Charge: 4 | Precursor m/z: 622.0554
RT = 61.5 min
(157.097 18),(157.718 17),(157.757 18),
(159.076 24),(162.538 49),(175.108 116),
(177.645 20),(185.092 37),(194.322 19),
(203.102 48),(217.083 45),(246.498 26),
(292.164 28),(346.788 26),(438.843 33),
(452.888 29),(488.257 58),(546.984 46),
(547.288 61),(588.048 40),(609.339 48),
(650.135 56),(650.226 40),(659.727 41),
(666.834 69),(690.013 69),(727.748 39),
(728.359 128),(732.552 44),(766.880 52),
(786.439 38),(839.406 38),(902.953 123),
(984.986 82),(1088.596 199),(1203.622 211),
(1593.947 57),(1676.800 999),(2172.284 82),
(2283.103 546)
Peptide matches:
#1 TTTDVYKGSAEEDLMASQGGLRR, highly likely, 90%
Mods: none; Molecular formula: C102H169N31O39S; Monoisotopic mass: 2484.1915 Da; Intensity explained: 69%; Cleavages seen: 8 of 22; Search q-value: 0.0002; Order not fixed by the main ion series: T3-Y6, G8-S9, A10-E11, M15-R23
Fragment assignments: 488.257 = y9++; 1088.596 = y10; 1203.622 = y11; 666.834 = y12++; 766.880 = y14++; 1676.800 = y16; 902.953 = y17++; 2283.103 = y21; 203.102 = b2; 185.092 = b2-H2O; 175.108 = a2; 159.076 = int(SA); 217.083 = int(TD); 292.164 = int(YK)

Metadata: The material is from Carassius carassius. Conditions of this sample: material: brain; extract: phosphopeptides (TiO2 enrichment). Digest: trypsin. Acquisition was done on Q Exactive.